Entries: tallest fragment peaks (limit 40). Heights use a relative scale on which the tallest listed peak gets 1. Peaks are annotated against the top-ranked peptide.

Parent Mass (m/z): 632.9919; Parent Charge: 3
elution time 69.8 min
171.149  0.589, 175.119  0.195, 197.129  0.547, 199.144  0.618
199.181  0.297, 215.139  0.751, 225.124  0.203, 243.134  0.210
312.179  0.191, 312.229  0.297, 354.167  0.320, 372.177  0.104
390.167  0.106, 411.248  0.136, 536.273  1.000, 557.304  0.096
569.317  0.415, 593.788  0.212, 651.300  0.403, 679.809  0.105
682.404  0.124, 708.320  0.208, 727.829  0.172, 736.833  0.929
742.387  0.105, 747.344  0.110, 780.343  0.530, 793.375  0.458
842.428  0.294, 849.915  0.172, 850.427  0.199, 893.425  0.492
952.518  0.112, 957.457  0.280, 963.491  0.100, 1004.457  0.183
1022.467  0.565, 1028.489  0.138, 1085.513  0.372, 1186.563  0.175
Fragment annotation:
175.119 → y1 +R
312.179 → y2 +H
411.248 → y3 +V
569.317 → y5 +GT
682.404 → y6 +L
842.428 → y7 +C(cam)
957.457 → y8 +D
1028.489 → y9 +A
1085.513 → y10 +G
1186.563 → y11 +T
593.788 → y11(2+)
651.300 → y12(2+) +D
679.809 → y13(2+) +G
708.320 → y14(2+) +G
736.833 → y15(2+) +G
793.375 → y16(2+) +I
849.915 → y17(2+) +I
199.144 → b2 +VV
312.229 → b3 +I
727.829 → y15-H2O(2+)
171.149 → a2
Call: VVIIGGGDTGADC(cam)LGTVHR [99%]
Modified residues: carbamidomethylation on C13 | Chemical formula: C79H133N25O27S | Calculated mass: 1895.9523 Da | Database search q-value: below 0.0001 | Species: Mycobacterium tuberculosis
Probable co-eluting peptide: EIELEDPYEK (2+, m/z 632.80): b2 243.134, b3 372.177, y4 536.273, y6 780.343, y7 893.425, y8 1022.467

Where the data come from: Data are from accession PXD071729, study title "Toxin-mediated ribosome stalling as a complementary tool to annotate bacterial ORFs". Sample organism: Mycobacterium tuberculosis H37Rv. Enzyme: trypsin. Data acquired on Orbitrap Eclipse.